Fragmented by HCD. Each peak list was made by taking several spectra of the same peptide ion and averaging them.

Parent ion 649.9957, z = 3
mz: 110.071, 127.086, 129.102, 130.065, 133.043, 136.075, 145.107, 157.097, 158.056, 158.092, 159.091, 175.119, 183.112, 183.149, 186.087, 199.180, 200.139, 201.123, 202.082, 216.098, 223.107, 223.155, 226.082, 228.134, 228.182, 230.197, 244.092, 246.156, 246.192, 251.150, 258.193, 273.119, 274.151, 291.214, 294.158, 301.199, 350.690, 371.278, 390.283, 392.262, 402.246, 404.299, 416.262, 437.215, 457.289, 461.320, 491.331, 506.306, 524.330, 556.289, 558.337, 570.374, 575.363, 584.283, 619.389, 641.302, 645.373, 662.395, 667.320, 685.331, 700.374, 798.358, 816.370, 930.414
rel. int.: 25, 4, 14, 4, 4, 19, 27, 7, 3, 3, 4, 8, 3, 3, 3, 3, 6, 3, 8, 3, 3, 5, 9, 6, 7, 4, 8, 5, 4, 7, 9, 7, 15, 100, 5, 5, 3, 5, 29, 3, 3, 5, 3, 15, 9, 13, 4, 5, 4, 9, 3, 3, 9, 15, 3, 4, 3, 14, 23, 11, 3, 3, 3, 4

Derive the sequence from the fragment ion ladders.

Neutral precursor mass: 1946.965 Da, from m/z 649.9957 at charge 3+.

Stepping through the y ions from the C-terminus, beginning from water plus a proton (19.018):
y1 291.214: +272.196 = K(+144.10)
y2 390.283: +99.069 = V
y3 461.320: +71.037 = A
y4 575.363: +114.043 = N
y5 662.395: +87.032 = S
Intact peptide (MH+) less the final y ion: 1285.58 = a gap (residues unknown)

b-ion ladder, read starting at the N-terminus, from a single proton (1.007):
b1 274.151: +273.144 = E with the terminal +144.10
b2 437.215: +163.064 = Y
b3 584.283: +147.068 = F
b4 685.331: +101.048 = T
b5 816.370: +131.039 = M
b6 930.414: +114.044 = N

Joining the ladders at b 930.414 and y 662.395: 356.17 = a gap (residues unknown)

These singly charged ions give only part of the sequence: (itraq4)-EYFTMN[gap 356.17]SNAVK(itraq4).

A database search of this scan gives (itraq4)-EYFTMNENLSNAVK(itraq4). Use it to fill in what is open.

The gap of 356.17 is ENL, calculated 356.170.
The whole peptide comes to 1946.965 Da, against 1946.965 measured.

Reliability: confident
Assigned peaks: 136.075 immonium Y, 145.107 cleaved tag, 158.092 internal NA-CO, 183.112 internal LS-H2O, 186.087 internal NA, 200.139 internal NL-CO, 201.123 internal LS, 202.082 internal SN, 216.098 internal NE-CO, 226.082 internal NE-H2O, 228.134 internal NL, 244.092 internal NE, 246.156 a1, 273.119 internal SNA, 274.151 b1, 291.214 y1, 390.283 y2, 437.215 b2, 461.320 y3, 556.289 a3, 558.337 y4-NH3, 575.363 y4, 584.283 b3, 645.373 y5-NH3, 662.395 y5, 667.320 b4-H2O, 685.331 b4, 798.358 b5-H2O, 816.370 b5, 930.414 b6